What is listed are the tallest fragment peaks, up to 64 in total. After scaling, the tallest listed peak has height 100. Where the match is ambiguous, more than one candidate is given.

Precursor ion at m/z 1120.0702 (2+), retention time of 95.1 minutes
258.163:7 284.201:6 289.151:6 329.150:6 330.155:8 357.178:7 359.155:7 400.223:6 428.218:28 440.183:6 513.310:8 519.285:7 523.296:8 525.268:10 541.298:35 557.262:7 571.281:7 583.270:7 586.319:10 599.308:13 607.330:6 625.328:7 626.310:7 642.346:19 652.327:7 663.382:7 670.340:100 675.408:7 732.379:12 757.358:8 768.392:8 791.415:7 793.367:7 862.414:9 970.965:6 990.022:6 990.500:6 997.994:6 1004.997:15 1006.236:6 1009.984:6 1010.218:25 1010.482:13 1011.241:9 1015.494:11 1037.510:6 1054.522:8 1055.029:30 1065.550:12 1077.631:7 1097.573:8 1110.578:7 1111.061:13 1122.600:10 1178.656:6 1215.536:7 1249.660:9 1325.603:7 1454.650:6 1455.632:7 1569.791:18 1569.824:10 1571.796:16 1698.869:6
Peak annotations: 670.34 b7 | 541.30 b6 | 428.22 b5 | 642.35 a7 | 1569.79 y14 | 1111.06 prec-H2O^2 | 1065.55 b11 | 732.38 y6 | 1249.66 b13 | 1054.52 b20^2 | 523.30 b6-H2O | 652.33 b7-H2O | 357.18 int. AGEV | 997.99 b19^2 | 1698.87 y15 | 329.15 b4 | 1178.66 b12
First choice: AAGEVLEPANLLAEEKDEDLL, probability 99%
Chemical formula: C97H159N23O37; Intensity explained: 42%; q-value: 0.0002; Measured neutral mass: 2238.126 Da; Order not fixed by the main ion series: A1-E4, P8-L11, K16-D19

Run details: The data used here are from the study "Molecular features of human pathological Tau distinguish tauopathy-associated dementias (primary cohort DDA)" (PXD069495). Derived from Homo sapiens. Sample details: material: cerebral cortex; clinical group: Alzheimer disease; extract: sarkosyl-insoluble fraction. The peptides result from digestion with trypsin. Spectrometer: timsTOF Pro.